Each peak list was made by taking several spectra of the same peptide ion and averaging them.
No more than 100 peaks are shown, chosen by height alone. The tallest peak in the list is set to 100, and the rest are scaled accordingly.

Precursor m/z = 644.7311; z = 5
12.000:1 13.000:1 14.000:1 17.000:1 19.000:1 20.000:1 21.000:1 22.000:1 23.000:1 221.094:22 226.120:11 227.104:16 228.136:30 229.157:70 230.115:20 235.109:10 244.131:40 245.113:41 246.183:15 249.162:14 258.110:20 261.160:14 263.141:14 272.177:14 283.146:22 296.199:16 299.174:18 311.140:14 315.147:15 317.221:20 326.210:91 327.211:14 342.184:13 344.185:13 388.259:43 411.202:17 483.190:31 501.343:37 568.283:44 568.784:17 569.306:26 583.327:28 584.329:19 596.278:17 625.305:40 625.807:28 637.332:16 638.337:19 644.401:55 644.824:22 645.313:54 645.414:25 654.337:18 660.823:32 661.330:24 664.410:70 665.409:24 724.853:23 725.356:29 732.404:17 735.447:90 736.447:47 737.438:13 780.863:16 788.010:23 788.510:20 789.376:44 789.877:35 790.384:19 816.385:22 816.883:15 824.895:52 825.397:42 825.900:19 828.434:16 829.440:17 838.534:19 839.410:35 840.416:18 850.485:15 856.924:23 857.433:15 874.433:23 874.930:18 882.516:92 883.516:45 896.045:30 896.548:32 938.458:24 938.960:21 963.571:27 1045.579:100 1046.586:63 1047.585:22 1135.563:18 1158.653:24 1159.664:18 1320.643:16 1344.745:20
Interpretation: YGFDISRPAQNAQEAVQWLYFAYLAAVK [99%]
Mods: none | Share of listed intensity explained: 65% | Cleavages seen: 20 of 27 | Protein's organism: Escherichia coli | Residues whose order the peaks leave open: Y1-G2, F3-D4, S6-R7, P8-Q10, W18-L19, V27-K28
Annotated peaks: 246.183 = y2, 317.221 = y3, 388.259 = y4, 501.343 = y5, 664.410 = y6, 735.447 = y7, 882.516 = y8, 1045.579 = y9, 1344.745 = y11, 221.094 = b2, 483.190 = b4, 596.278 = b5, 839.410 = b7, 1135.563 = b10, 568.283 = b10 2+, 625.305 = b11 2+, 1320.643 = b12, 660.823 = b12 2+, 724.853 = b13 2+, 789.376 = b14 2+, 824.895 = b15 2+, 874.433 = b16 2+, 938.458 = b17 2+, 229.157 = y2-NH3, 411.202 = b7-H2O 2+, 780.863 = b14-NH3 2+, 816.385 = b15-NH3 2+, 228.136 = int VQ, 230.115 = int QE-CO, 235.109 = int AY, 258.110 = int QE, 283.146 = int YF-CO, 299.174 = int AVQ, 311.140 = int YF, 315.147 = int QW, 568.784 = b10 2+ 13C, 625.807 = b11 2+ 13C, 661.330 = b12 2+ 13C, 665.409 = y6 13C, 725.356 = b13 2+ 13C, 736.447 = y7 13C, 737.438 = y7 13C2, 789.877 = b14 2+ 13C, 790.384 = b14 2+ 13C2, 816.883 = b15-NH3 2+ 13C, 825.397 = b15 2+ 13C, 825.900 = b15 2+ 13C2, 840.416 = b7 13C, 874.930 = b16 2+ 13C, 883.516 = y8 13C, 938.960 = b17 2+ 13C, 1046.586 = y9 13C, 1047.585 = y9 13C2

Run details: Sampled organism(s): Escherichia coli. Fragmentation: HCD.